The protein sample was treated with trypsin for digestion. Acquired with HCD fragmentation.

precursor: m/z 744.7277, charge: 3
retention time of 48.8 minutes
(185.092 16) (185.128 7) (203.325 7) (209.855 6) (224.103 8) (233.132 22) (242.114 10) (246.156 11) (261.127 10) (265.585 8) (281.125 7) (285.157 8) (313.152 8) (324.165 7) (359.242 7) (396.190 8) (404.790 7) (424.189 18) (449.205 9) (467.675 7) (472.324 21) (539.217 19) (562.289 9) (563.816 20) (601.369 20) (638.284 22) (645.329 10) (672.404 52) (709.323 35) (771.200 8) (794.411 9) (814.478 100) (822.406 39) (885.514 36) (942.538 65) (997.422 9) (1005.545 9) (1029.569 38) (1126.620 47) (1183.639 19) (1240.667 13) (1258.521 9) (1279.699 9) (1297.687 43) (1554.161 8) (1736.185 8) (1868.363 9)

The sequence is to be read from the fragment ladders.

A neutral mass of 2231.161 Da follows from the precursor at m/z 744.7277 with charge 3+.

Take water plus a proton (19.018) as the start and read the y series from the C-terminus:
y2 246.156: +227.138 = tentatively A + R, or L/I + N, or Q + V, order unknown
y3 359.242: +113.086 = L/I
y4 472.324: +113.082 = L/I
y5 601.369: +129.045 = E
y6 672.404: +71.035 = A
y8 814.478: +142.074 = possibly A + A
y9 885.514: +71.036 = A
y10 942.538: +57.024 = G
y11 1029.569: +87.031 = S
y12 1126.620: +97.051 = P
y13 1183.639: +57.019 = G
y14 1240.667: +57.028 = G
y15 1297.687: +57.020 = G
Step from the final y ion to the whole peptide (MH+): 934.48 = a stretch of undetermined residues

The b-ion series, read from the N-terminus, with a start of 1.007 (one proton):
b2 261.127: +260.120 = tentatively L/I + M(+15.99), or P + Y, order unknown
b3 424.189: +163.062 = Y
b4 539.217: +115.028 = D
b5 638.284: +99.067 = V
b6 709.323: +71.039 = A
b7 822.406: +113.083 = L/I

b 822.406 plus y 1297.687 differs from the neutral mass plus two protons by 113.08 = L/I

Result: {260.120}YDVALLGGGPSGA{142.074}AELL{227.138}, incomplete where a mass is shown. I and L are not distinguished.

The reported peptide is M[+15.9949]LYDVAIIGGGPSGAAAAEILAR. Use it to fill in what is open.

- M[+15.9949]L: calculated 260.119, observed 260.120
- AA: calculated 142.074, observed 142.074
- AR: calculated 227.138, observed 227.138
Peptide mass: 2231.162 Da (calculated).

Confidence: 0.99
Fragment annotation: 185.092 -> internal PS, 185.128 -> internal AI, 224.103 -> internal GPS-H2O, 233.132 -> a2, 242.114 -> internal GPS, 246.156 -> y2, 261.127 -> b2, 285.157 -> internal IGGG, 313.152 -> internal PSGA, 359.242 -> y3, 424.189 -> b3, 449.205 -> internal YDVA, 472.324 -> y4, 539.217 -> b4, 563.816 -> y12++, 601.369 -> y5, 638.284 -> b5, 672.404 -> y6, 709.323 -> b6, 794.411 -> a7, 814.478 -> y8, 822.406 -> b7, 885.514 -> y9, 942.538 -> y10, 1029.569 -> y11, 1126.620 -> y12, 1183.639 -> y13, 1240.667 -> y14, 1297.687 -> y15